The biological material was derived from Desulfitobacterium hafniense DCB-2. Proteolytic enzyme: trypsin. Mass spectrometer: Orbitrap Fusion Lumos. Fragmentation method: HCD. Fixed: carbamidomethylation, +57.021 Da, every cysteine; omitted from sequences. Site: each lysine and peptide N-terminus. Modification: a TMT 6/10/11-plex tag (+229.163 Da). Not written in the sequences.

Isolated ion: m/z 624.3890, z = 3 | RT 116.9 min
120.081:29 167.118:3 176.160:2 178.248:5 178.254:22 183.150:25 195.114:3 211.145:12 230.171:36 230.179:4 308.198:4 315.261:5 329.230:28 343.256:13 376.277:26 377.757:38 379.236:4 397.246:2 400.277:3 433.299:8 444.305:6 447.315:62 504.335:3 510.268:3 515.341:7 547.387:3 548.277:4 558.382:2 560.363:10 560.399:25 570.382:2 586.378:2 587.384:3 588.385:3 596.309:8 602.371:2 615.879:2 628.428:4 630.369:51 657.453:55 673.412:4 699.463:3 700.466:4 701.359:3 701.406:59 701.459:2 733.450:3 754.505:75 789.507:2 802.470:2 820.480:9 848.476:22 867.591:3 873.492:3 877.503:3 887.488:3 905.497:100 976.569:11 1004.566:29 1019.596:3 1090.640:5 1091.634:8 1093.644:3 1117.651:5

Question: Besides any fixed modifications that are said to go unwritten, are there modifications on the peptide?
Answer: Negative.

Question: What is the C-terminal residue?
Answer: Lysine [K].

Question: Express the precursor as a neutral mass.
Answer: 1870.145 Da, where the mass equals 3 times (m/z − 1.00728).

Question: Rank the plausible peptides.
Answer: LTADAFGVLPPIAK
Probability: 99%

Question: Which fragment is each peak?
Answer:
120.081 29 F immonium
167.118 3 internal PP-CO
176.160 2 unknown
178.248 5 unknown
178.254 22 unknown
183.150 25 internal LP-CO
195.114 3 internal PP
211.145 12 internal LP
230.171 36 whole tag
230.179 4 unknown
308.198 4 internal LPP
315.261 5 a(1)
329.230 28 y(4) 2+
343.256 13 b(1)
376.277 26 y(1)
377.757 38 y(5) 2+
379.236 4 internal PPIA
397.246 2 unknown
400.277 3 unknown
433.299 8 unknown
444.305 6 b(2)
447.315 62 y(2)
504.335 3 unknown
510.268 3 unknown
515.341 7 b(3)
547.387 3 unknown
548.277 4 unknown
558.382 2 unknown
560.363 10 unknown
560.399 25 y(3)
570.382 2 unknown
586.378 2 unknown
587.384 3 unknown
588.385 3 unknown
596.309 8 unknown
602.371 2 a(4)
615.879 2 unknown
628.428 4 unknown
630.369 51 b(4)
657.453 55 y(4)
673.412 4 a(5)
699.463 3 unknown
700.466 4 unknown
701.359 3 unknown
701.406 59 b(5)
701.459 2 unknown
733.450 3 unknown
754.505 75 y(5)
789.507 2 unknown
802.470 2 unknown
820.480 9 a(6)
848.476 22 b(6)
867.591 3 y(6)
873.492 3 unknown
877.503 3 a(7)
887.488 3 b(7)-H2O
905.497 100 b(7)
976.569 11 a(8)
1004.566 29 b(8)
1019.596 3 unknown
1090.640 5 unknown
1091.634 8 unknown
1093.644 3 unknown
1117.651 5 b(9)

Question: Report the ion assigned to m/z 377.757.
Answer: The ion at m/z 377.757 is y(5) 2+, corresponding to the last 5 residues (PPIAK), charge 2+.